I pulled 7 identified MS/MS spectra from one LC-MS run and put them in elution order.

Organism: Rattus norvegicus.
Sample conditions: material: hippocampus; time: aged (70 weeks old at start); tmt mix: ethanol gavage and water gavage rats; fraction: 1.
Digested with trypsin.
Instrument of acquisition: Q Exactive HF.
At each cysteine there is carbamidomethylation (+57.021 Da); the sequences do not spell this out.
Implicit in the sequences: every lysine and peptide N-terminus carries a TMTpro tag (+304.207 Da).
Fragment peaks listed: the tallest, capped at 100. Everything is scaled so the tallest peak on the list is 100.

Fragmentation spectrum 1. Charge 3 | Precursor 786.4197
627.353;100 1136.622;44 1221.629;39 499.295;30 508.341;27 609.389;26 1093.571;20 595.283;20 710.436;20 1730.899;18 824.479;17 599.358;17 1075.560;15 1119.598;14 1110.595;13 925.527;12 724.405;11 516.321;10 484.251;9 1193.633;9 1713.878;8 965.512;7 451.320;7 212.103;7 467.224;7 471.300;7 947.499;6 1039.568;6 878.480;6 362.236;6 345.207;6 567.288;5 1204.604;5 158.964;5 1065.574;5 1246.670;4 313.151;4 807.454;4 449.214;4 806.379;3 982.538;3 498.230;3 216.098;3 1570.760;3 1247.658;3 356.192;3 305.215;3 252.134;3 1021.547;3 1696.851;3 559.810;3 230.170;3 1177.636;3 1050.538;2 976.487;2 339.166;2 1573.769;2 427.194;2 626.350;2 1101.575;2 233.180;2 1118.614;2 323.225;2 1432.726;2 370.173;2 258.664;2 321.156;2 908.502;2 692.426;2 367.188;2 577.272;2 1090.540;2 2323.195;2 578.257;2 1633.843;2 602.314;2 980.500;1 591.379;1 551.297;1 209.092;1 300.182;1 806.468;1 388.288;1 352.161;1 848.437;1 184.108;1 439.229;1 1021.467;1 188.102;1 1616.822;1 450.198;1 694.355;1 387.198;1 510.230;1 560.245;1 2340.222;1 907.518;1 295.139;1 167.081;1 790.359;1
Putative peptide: GHQPPGSQQPNTNTTGK, 99%
Precursor error: -0.3 ppm | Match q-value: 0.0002 | Neutral mass: 2356.237 Da
Marked peaks: 184.11: internal-PN-CO | 188.10: internal-SQ-CO | 212.10: internal-PN | 216.10: internal-SQ | 252.13: internal-PPG | 295.14: internal-PNT-H2O | 305.22: whole tag | 313.15: internal-PNT | 339.17: internal-PPGS | 362.24: b(1)+ | 370.17: internal-PGSQ | 427.19: internal-PNTN | 451.32: y(1)+ | 467.22: internal-PPGSQ | 471.30: a(2)+ | 498.23: internal-PGSQQ | 499.30: b(2)+ | 508.34: y(2)+ | 559.81: y(8)-H2O++ | 591.38: y(3)-H2O+ | 595.28: internal-PPGSQQ | 599.36: a(3)+ | 602.31: b(9)-H2O++ | 609.39: y(3)+ | 627.35: b(3)+ | 692.43: y(4)-H2O+ | 710.44: y(4)+ | 724.41: b(4)+ | 806.47: y(5)-H2O+ | 807.45: y(5)-NH3+ | 824.48: y(5)+ | 878.48: b(6)+ | 907.52: y(6)-H2O+ | 908.50: y(6)-NH3+ | 925.53: y(6)+ | 947.50: b(7)-H2O+ | 965.51: b(7)+ | 1039.57: y(7)+ | 1065.57: a(8)+ | 1075.56: b(8)-H2O+ | 1093.57: b(8)+ | 1118.61: y(8)-H2O+ | 1119.60: y(8)-NH3+ | 1136.62: y(8)+ | 1193.63: a(9)+ | 1204.60: b(9)-NH3+ | 1221.63: b(9)+ | 1246.67: y(9)-H2O+ | 1247.66: y(9)-NH3+ | 1432.73: b(11)+ | 1616.82: y(13)-NH3+ | 1633.84: y(13)+ | 1713.88: y(14)-NH3+ | 1730.90: y(14)+

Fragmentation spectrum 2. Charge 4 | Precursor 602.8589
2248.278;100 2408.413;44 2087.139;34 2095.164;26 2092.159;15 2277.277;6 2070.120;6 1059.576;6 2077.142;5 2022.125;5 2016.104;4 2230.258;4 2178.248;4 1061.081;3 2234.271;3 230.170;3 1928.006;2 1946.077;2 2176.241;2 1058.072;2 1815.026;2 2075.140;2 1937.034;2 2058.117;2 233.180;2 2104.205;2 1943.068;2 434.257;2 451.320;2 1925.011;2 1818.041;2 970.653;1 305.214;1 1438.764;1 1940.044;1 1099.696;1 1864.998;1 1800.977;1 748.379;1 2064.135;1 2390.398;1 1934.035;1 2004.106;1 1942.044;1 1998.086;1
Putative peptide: EGQEKEESKK, 90%
Precursor error: +0.0 ppm | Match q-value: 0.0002 | Neutral mass: 2407.406 Da
Marked peaks: 305.21: whole tag | 434.26: b(1)+ | 451.32: y(1)+ | 748.38: b(4)+ | 970.65: y(3)+ | 1099.70: y(4)+ | 1438.76: b(7)+ | 2408.41: p+

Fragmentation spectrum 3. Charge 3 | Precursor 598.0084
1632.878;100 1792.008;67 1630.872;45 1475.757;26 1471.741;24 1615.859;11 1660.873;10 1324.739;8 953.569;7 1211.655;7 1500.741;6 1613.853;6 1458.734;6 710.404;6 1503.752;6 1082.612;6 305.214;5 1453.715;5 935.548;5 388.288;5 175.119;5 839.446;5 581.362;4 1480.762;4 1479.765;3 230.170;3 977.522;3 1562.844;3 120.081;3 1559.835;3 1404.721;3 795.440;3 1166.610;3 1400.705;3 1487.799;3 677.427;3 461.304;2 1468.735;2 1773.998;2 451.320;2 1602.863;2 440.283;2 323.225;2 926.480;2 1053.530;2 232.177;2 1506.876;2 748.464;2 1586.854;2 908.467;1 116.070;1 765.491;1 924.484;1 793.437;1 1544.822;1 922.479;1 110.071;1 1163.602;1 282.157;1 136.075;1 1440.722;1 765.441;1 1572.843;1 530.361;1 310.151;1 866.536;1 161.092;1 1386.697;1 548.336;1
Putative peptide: YIEESTASKR, 90%
Precursor error: +0.6 ppm | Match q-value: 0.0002 | Neutral mass: 1791.003 Da
Marked peaks: 136.08: imm. Y | 175.12: y(1)+ | 305.21: whole tag | 440.28: a(1)+ | 581.36: b(2)+ | 677.43: y(3)-NH3+ | 710.40: b(3)+ | 748.46: y(4)-NH3+ | 765.49: y(4)+ | 839.45: b(4)+ | 866.54: y(5)+ | 908.47: b(5)-H2O+ | 926.48: b(5)+ | 953.57: y(6)+ | 1082.61: y(7)+ | 1211.66: y(8)+ | 1324.74: y(9)+ | 1792.01: p+

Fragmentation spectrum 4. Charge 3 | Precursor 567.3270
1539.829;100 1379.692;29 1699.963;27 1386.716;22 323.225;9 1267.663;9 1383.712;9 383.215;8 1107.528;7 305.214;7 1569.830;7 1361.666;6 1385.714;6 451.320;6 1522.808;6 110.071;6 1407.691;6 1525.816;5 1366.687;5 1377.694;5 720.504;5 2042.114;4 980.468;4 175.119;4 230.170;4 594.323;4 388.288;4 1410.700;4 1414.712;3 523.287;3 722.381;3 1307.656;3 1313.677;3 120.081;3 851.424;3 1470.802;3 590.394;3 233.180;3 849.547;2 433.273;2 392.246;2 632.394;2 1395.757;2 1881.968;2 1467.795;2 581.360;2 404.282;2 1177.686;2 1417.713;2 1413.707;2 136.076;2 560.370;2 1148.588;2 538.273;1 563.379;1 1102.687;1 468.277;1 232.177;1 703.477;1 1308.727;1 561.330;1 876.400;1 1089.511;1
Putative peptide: SMAQEEIRK, 90%
Precursor error: +0.5 ppm | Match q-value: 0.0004 | Neutral mass: 1698.959 Da
Marked peaks: 305.21: whole tag | 392.25: b(1)+ | 451.32: y(1)+ | 523.29: b(2)+ | 590.39: y(2)-NH3+ | 594.32: b(3)+ | 703.48: y(3)-NH3+ | 720.50: y(3)+ | 722.38: b(4)+ | 849.55: y(4)+ | 851.42: b(5)+ | 980.47: b(6)+ | 1177.69: y(7)+ | 1308.73: y(8)+ | 1699.96: p+

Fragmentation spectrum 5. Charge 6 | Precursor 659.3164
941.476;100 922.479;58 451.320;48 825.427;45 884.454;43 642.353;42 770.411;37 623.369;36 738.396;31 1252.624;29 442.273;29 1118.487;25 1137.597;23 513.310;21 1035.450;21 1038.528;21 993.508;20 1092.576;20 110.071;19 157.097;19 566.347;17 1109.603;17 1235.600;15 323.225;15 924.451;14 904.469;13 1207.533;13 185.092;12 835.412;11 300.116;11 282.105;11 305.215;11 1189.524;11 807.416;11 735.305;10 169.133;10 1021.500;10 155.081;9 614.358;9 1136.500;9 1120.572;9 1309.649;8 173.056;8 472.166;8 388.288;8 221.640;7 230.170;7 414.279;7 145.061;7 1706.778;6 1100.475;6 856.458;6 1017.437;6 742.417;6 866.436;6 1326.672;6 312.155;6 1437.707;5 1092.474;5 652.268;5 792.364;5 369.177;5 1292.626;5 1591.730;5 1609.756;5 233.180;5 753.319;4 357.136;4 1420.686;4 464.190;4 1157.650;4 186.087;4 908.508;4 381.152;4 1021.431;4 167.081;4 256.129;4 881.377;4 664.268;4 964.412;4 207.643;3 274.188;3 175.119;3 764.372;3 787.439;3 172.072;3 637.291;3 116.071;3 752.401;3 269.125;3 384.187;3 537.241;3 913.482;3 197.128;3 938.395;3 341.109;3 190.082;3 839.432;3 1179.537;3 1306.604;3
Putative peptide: HAEQNGPVDGQGDNPGTQAAEHGADTAVPSDGDK, 98%
Precursor error: -0.3 ppm | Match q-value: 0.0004 | Neutral mass: 3949.855 Da
Marked peaks: 110.07: imm. H | 145.06: internal-DG-CO | 155.08: internal-GP | 157.10: internal-PS-CO | 167.08: internal-PS-H2O | 169.13: internal-PV-CO | 172.07: internal-NG | 173.06: internal-DG | 185.09: internal-PS | 186.09: internal-GQ | 197.13: internal-PV | 221.64: b(1)++ | 256.13: internal-PGT | 269.13: internal-NGP | 305.22: whole tag | 312.16: internal-PVD | 369.18: internal-GPVD | 381.15: internal-HGAD | 384.19: internal-PGTQ | 414.28: a(1)+ | 442.27: b(1)+ | 451.32: y(1)+ | 472.17: internal-PSDGD | 513.31: b(2)+ | 566.35: y(2)+ | 614.36: a(3)+ | 623.37: y(3)+ | 642.35: b(3)+ | 738.40: y(4)+ | 742.42: a(4)+ | 752.40: b(4)-H2O+ | 770.41: b(4)+ | 807.42: y(5)-H2O+ | 825.43: y(5)+ | 856.46: a(5)+ | 866.44: b(5)-H2O+ | 884.45: b(5)+ | 904.47: y(6)-H2O+ | 913.48: a(6)+ | 922.48: y(6)+ | 924.45: b(6)-NH3+ | 941.48: b(6)+ | 1021.50: b(7)-NH3+ | 1038.53: b(7)+ | 1092.58: y(8)+ | 1109.60: a(8)+ | 1120.57: b(8)-NH3+ | 1137.60: b(8)+ | 1235.60: b(9)-NH3+ | 1252.62: b(9)+ | 1292.63: b(10)-NH3+ | 1309.65: b(10)+ | 1420.69: b(11)-NH3+ | 1437.71: b(11)+ | 1591.73: b(13)-H2O+ | 1609.76: b(13)+ | 1706.78: b(14)-NH3+

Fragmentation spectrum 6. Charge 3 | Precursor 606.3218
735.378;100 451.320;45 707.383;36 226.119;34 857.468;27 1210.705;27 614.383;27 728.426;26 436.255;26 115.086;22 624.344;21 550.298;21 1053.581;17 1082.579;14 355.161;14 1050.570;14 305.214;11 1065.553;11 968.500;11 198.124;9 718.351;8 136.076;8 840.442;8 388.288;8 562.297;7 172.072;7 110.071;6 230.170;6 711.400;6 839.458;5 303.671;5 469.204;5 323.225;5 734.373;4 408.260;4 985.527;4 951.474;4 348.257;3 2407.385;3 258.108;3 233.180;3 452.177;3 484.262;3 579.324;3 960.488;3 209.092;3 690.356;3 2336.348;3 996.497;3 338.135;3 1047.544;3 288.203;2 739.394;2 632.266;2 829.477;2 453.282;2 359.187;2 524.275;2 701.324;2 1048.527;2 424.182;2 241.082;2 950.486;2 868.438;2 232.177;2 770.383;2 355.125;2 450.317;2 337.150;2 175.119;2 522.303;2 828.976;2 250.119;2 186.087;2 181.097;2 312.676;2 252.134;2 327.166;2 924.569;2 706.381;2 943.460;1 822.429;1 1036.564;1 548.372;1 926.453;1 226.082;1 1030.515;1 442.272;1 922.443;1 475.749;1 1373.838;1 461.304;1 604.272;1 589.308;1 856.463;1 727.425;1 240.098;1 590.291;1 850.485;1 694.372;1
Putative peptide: MNGQPQENYK, 99%
Precursor error: +0.1 ppm | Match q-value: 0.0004 | Neutral mass: 1815.944 Da
Marked peaks: 136.08: imm. Y | 172.07: internal-NG | 186.09: internal-GQ | 198.12: internal-QP-CO | 226.12: internal-QP | 240.10: internal-QE-H2O | 258.11: internal-QE | 305.21: whole tag | 337.15: internal-PQE-H2O | 355.16: internal-PQE | 408.26: a(1)+ | 436.26: b(1)+ | 451.32: y(1)+ | 469.20: internal-PQEN | 484.26: y(5)-H2O++ | 522.30: a(2)+ | 550.30: b(2)+ | 579.32: a(3)+ | 589.31: b(3)-H2O+ | 590.29: b(3)-NH3+ | 614.38: y(2)+ | 632.27: internal-PQENY | 707.38: a(4)+ | 711.40: y(3)-NH3+ | 718.35: b(4)-NH3+ | 728.43: y(3)+ | 735.38: b(4)+ | 839.46: y(4)-H2O+ | 840.44: y(4)-NH3+ | 857.47: y(4)+ | 943.46: b(6)-NH3+ | 960.49: b(6)+ | 968.50: y(5)-NH3+ | 985.53: y(5)+ | 1065.55: y(6)-NH3+ | 1082.58: y(6)+

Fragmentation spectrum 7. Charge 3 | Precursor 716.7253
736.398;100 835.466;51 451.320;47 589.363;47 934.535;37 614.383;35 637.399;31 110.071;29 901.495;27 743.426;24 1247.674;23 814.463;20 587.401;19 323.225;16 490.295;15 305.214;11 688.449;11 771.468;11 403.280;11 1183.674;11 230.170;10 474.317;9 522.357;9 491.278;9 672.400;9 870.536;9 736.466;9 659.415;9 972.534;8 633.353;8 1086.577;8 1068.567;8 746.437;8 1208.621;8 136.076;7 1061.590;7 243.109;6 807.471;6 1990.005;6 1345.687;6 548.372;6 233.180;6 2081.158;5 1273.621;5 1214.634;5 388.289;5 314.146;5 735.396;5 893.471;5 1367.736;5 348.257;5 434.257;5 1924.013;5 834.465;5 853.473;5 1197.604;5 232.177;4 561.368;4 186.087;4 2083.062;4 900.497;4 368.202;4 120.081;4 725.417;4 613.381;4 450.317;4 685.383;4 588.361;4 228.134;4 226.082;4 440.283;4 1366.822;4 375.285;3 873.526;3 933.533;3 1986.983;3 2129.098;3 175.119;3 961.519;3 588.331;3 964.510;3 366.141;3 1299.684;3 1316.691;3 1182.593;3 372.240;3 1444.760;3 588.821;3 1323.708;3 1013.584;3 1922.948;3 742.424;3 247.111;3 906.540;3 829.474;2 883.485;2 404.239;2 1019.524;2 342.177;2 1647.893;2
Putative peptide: GQVM[+15.9949]VVQNASAEYK, 99%
Precursor error: -0.1 ppm | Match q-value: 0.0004 | Neutral mass: 2147.154 Da
Marked peaks: 136.08: imm. Y | 186.09: internal-NA | 228.13: internal-QV | 243.11: internal-QN | 247.11: internal-VM[+15.9949] | 305.21: whole tag | 314.15: internal-QNA | 342.18: internal-VQN | 451.32: y(1)+ | 490.30: b(2)+ | 561.37: a(3)+ | 589.36: b(3)+ | 614.38: y(2)+ | 672.40: b(4)-CH4SO+ | 725.42: y(3)-H2O+ | 736.40: b(4)+ | 743.43: y(3)+ | 771.47: b(5)-CH4SO+ | 807.47: a(5)+ | 814.46: y(4)+ | 835.47: b(5)+ | 870.54: b(6)-CH4SO+ | 883.49: y(5)-H2O+ | 901.50: y(5)+ | 906.54: a(6)+ | 934.54: b(6)+ | 972.53: y(6)+ | 1068.57: y(7)-H2O+ | 1086.58: y(7)+ | 1183.67: b(9)-CH4SO+ | 1197.60: y(8)-NH3+ | 1214.63: y(8)+ | 1247.67: b(9)+ | 1316.69: b(10)-H2O+
Likely interfering peptide: EGPPPAVDGM[+15.9949]HVWK, 3+, precursor 715.39. Ions: 491.28: b(2)+ | 588.33: b(3)+ | 637.40: y(2)+ | 685.38: b(4)+ | 736.47: y(3)+ | 853.47: b(6)+ | 873.53: y(4)+